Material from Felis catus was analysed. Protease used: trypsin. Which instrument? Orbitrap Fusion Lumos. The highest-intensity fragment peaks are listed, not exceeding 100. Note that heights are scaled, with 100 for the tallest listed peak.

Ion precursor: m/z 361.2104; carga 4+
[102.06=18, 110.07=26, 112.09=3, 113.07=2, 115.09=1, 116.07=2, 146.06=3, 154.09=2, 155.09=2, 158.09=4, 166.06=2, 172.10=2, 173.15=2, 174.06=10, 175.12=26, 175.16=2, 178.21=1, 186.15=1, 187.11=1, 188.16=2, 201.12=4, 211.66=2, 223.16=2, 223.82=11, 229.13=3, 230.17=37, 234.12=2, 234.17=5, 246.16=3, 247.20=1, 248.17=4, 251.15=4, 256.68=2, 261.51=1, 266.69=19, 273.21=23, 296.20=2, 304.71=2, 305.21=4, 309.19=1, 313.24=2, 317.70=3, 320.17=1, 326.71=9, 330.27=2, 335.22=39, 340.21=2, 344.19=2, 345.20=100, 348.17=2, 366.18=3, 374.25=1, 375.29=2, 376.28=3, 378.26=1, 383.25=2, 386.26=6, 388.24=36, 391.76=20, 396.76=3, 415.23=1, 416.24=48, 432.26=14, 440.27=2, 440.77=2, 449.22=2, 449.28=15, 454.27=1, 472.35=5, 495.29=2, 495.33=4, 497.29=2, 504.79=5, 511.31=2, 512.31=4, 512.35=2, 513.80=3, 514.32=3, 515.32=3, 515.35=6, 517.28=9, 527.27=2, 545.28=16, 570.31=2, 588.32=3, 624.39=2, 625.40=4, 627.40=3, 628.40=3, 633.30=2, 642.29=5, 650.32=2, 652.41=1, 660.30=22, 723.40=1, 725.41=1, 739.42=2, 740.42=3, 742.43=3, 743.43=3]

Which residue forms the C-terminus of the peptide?
Arginine (R)

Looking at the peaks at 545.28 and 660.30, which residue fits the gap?
The gap equals 115.02 and corresponds to aspartate (D), which has a residue mass of 115.03.

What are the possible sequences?
#1 (+229.16)-DAEDLHK(+229.16)R: almost certain

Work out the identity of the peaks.
345.20 b1+; 416.24 b2+; 335.22 y3++; 230.17 whole tag; 388.24 a2+; 110.07 immonium H; 175.12 y1+; 660.30 b4+; 391.76 y4++; 266.69 y2++; 102.06 immonium E; 545.28 b3+; 449.28 y5++; 223.82 y3+++; 326.71 y3-NH3++; 517.28 a3+; 515.35 y2-NH3+; 642.29 b4-H2O+; 504.79 y6-H2O++; 158.09 y1-NH3+; 251.15 int. LH; 495.33 int. HK(+229.16); 366.18 int. DLH; 112.09 immonium R-NH3; 513.80 y6++; 440.27 y5-H2O++; 527.27 b3-H2O+; 440.77 y5-NH3++; 223.16 int. LH-CO; 383.25 y4-NH3++; 261.51 y4+++; 652.41 y3-NH3+

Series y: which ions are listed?
y1, y2, y3, y4, y5 and y6.

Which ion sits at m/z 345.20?
m/z 345.20 corresponds to b1+, i.e. the first residue (D), charge 1+.

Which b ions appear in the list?
b1, b2, b3 and b4.

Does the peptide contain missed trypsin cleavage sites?
1; cleavage was missed after K7.